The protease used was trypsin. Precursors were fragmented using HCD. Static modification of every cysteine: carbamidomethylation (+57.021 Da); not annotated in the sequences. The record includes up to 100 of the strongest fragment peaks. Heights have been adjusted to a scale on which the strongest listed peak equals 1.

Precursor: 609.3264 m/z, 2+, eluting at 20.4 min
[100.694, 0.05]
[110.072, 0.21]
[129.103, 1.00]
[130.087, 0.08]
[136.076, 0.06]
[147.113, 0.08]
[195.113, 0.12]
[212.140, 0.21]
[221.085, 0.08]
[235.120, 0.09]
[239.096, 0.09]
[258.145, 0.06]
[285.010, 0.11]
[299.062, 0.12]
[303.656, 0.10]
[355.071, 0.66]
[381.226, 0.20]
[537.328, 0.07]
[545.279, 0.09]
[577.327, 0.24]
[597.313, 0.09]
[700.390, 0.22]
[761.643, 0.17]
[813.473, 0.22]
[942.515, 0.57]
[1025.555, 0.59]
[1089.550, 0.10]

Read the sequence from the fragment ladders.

The precursor appears at m/z 609.3264 with charge 2+; its neutral mass is 1216.638 Da.

The y ions, taken from the C-terminus, build up from water plus a proton (19.018):
y1 147.113: +128.095 = K
y3 381.226: +234.113 = a gap, perhaps A + Y, or F + S, or H + P
y4 537.328: +156.102 = R
y5 700.390: +163.062 = Y
y6 813.473: +113.083 = L/I
y7 942.515: +129.042 = E
y8 1089.550: +147.035 = M(+15.99)
Delta (MH+ - last y): 128.10 = K

Together the steps give KM[Oxidation]ELYR[gap 234.113]K, with each open stretch written as its mass. Read L as L or I.

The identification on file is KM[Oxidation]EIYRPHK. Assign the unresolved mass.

234.113 Da is PH, whose residues add up to 234.112.
Peptide mass: 1216.639 Da (calculated).

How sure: firm
Fragment matches: 147.113: y1 +K, 381.226: y3 +PH, 537.328: y4 +R, 700.390: y5 +Y, 813.473: y6 +I, 942.515: y7 +E, 1089.550: y8 +M[Oxidation], 545.279: y8 2+, 129.103: y1-H2O, 130.087: y1-NH3, 1025.555: y8-CH4SO, 212.140: b2-CH4SO, 577.327: parent-CH4SO 2+, 110.072: immonium H, 136.076: immonium Y